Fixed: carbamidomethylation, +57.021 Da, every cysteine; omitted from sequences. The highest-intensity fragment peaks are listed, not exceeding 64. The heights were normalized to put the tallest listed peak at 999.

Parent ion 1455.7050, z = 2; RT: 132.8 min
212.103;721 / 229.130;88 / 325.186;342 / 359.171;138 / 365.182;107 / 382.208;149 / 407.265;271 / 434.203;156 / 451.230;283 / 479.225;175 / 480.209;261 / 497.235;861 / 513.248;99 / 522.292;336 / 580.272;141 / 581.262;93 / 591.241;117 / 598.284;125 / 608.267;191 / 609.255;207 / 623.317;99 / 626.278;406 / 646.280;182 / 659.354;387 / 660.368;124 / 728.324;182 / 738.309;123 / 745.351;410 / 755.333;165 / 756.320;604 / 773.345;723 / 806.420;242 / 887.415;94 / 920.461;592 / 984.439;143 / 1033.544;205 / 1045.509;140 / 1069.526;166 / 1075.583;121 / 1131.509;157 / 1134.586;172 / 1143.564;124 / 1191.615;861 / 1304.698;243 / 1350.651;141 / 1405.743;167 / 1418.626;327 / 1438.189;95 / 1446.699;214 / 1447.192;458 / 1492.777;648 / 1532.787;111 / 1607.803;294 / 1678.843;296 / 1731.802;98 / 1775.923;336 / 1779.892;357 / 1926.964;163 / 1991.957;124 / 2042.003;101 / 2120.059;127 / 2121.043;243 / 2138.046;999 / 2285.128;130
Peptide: PNLGDEFPNFTADSTIGTINFHDFIK
Confidence: almost certain, 98%
Could also be: none in contention
Calculated mass: 2909.3872 Da; Mass error: +2.8 ppm; Share of listed intensity explained: 84%; Bond coverage: 21 of 25; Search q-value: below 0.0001; Protein match: Thioredoxin domain-containing protein (NEMVEDRAFT_v1g234225, A7RMT9); Organism: Nematostella vectensis; Stretches of unproven order: P1-N2, P8-N9, F24-K26
Ion assignments:
212.103;721 (b(2)+) / 229.130;88 (none) / 325.186;342 (b(3)+) / 359.171;138 (internal FPN) / 365.182;107 (b(4)-NH3+) / 382.208;149 (b(4)+) / 407.265;271 (y(3)+) / 434.203;156 (internal NFTA) / 451.230;283 (none) / 479.225;175 (b(5)-H2O+) / 480.209;261 (b(5)-NH3+) / 497.235;861 (b(5)+) / 513.248;99 (internal HDFI) / 522.292;336 (y(4)+) / 580.272;141 (none) / 581.262;93 (none) / 591.241;117 (none) / 598.284;125 (a(6)+) / 608.267;191 (b(6)-H2O+) / 609.255;207 (b(6)-NH3+) / 623.317;99 (none) / 626.278;406 (b(6)+) / 646.280;182 (internal PNFTAD) / 659.354;387 (y(5)+) / 660.368;124 (none) / 728.324;182 (none) / 738.309;123 (none) / 745.351;410 (a(7)+) / 755.333;165 (b(7)-H2O+) / 756.320;604 (b(7)-NH3+) / 773.345;723 (b(7)+) / 806.420;242 (y(6)+) / 887.415;94 (none) / 920.461;592 (y(7)+) / 984.439;143 (b(9)+) / 1033.544;205 (y(8)+) / 1045.509;140 (none) / 1069.526;166 (y(19)++) / 1075.583;121 (none) / 1131.509;157 (b(10)+) / 1134.586;172 (y(9)+) / 1143.564;124 (none) / 1191.615;861 (y(10)+) / 1304.698;243 (y(11)+) / 1350.651;141 (none) / 1405.743;167 (y(12)+) / 1418.626;327 (b(13)+) / 1438.189;95 (none) / 1446.699;214 (prec-H2O++) / 1447.192;458 (prec-NH3++) / 1492.777;648 (y(13)+) / 1532.787;111 (none) / 1607.803;294 (y(14)+) / 1678.843;296 (y(15)+) / 1731.802;98 (none) / 1775.923;336 (none) / 1779.892;357 (y(16)+) / 1926.964;163 (y(17)+) / 1991.957;124 (none) / 2042.003;101 (none) / 2120.059;127 (y(19)-H2O+) / 2121.043;243 (y(19)-NH3+) / 2138.046;999 (y(19)+) / 2285.128;130 (y(20)+)

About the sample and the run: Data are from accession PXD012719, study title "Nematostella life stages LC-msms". This one is from Nematostella vectensis. The digestion used trypsin. MS2 spectra: HCD, acquired on Q Exactive.